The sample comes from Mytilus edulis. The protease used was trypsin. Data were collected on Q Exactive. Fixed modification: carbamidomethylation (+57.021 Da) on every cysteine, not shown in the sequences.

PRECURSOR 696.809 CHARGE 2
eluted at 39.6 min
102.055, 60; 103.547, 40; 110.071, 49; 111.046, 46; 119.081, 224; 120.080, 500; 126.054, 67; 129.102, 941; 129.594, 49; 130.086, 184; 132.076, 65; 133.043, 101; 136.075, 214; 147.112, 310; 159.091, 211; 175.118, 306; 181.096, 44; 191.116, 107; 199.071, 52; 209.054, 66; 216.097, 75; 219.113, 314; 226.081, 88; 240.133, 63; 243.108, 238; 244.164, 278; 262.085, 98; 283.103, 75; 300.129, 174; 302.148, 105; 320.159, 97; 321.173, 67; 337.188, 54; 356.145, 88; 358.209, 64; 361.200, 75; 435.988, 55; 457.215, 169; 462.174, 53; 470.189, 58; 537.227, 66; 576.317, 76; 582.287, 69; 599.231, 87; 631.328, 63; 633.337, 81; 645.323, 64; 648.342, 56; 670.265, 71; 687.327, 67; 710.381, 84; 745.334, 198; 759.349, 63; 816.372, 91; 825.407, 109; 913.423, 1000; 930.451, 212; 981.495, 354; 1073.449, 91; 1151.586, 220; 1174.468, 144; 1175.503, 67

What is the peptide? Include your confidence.
FATCPEENEAPK
P(correct): 0.99

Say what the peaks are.
y1 147.112; y2 244.164; y6 687.327; y7 816.372; y8 913.423; y8^2 457.215; y9 1073.449; y9^2 537.227; b2 219.113; b3 320.159; y1-H2O 129.102; y1-NH3 130.086; b3-H2O 302.148; b4-H2O 462.174; a2 191.116; int. PEE 356.145; int. PEEN 470.189; int. PEENE 599.231; int. PEENEA 670.265; E immonium 102.055; F immonium 120.080; C(cam) immonium 133.043

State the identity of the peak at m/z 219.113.
m/z 219.113 is due to b2, that is, the first 2 residues (FA), charge 1+.

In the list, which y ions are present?
y1, y2, y6, y7, y8 and y9.